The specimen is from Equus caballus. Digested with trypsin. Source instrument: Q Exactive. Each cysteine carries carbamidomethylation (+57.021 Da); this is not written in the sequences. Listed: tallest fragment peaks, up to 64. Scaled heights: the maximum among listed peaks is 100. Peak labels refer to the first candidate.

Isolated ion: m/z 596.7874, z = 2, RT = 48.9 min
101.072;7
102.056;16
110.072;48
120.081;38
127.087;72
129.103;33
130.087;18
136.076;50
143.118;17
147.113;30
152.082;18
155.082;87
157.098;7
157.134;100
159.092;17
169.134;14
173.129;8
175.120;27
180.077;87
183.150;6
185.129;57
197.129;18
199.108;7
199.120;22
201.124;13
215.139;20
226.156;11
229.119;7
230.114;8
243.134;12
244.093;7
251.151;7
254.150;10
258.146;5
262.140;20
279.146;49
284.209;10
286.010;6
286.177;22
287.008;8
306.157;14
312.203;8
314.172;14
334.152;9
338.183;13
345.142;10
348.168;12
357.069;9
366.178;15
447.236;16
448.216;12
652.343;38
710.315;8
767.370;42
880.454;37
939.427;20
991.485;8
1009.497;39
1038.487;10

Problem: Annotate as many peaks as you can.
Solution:
147.113  y1
262.140  y2
448.216  y3
710.315  y5
939.427  y7
1038.487  y8
155.082  b2
254.150  b3
129.103  y1-H2O
130.087  y1-NH3
127.087  a2
226.156  a3
345.142  int. TQD
101.072  Imm-Q
120.081  Imm-F
159.092  Imm-W

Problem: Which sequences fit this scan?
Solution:
1) GPVTQDFWDK (prob. 99%)